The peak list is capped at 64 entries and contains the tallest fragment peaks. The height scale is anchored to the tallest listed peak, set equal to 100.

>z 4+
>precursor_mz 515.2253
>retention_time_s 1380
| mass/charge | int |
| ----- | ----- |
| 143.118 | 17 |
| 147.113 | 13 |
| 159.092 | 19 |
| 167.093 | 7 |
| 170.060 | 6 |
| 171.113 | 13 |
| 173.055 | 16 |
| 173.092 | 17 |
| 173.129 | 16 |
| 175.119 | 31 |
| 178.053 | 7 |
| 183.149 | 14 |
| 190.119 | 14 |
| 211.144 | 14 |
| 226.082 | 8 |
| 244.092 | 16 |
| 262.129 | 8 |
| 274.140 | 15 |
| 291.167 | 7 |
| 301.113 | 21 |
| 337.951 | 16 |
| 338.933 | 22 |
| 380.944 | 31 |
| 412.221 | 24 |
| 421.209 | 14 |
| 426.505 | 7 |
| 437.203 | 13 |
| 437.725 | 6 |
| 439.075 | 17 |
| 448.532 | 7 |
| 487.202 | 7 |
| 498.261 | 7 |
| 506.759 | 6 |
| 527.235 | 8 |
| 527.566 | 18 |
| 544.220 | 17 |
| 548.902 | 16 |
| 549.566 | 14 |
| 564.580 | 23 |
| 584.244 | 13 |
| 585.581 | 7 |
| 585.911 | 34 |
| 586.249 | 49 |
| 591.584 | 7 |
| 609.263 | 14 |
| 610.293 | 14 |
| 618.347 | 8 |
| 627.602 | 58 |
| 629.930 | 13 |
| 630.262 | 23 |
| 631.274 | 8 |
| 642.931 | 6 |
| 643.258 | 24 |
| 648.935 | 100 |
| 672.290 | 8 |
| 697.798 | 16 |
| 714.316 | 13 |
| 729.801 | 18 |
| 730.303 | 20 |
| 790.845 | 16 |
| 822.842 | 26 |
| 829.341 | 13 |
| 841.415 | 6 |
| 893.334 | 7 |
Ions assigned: 175.119 y1, 437.203 y3, 631.274 y5, 893.334 y7, 544.220 y8^2, 672.290 y10^2, 448.532 y10^3, 729.801 y11^2, 822.842 y12^2, 548.902 y12^3, 591.584 y13^3, 629.930 y14^3, 648.935 y15^3, 171.113 b2, 714.316 b11^2, 829.341 y7-CH4SO, 790.845 y12-CH4SO^2, 143.118 a2, 301.113 internal-GDQ, 159.092 imm(W), 630.262 y14^3 13C, 730.303 y11^2 13C
Likeliest peptide: IGDQWDKQH[Carbamidomethyl]DM[Oxidation]GHMMR
Certainty: 60%
Other candidates: IGDQWDK[Carbamidomethyl]QHDM[Oxidation]GHMMR, probability 5%
The doubt is over which residue is modified.
Neutral mass: 2056.872 Da

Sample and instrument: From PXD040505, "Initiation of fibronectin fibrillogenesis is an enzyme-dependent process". Sample origin: Homo sapiens. The study asks whether fibronectin fibril formation starts with an enzyme-dependent step before force transmission, namely fibronectin oxidation by lysyl oxidase family members. Mass spectrometry was used to detect oxidation of lysine residues on fibronectin. Digestion was done with trypsin. Fragmented using HCD.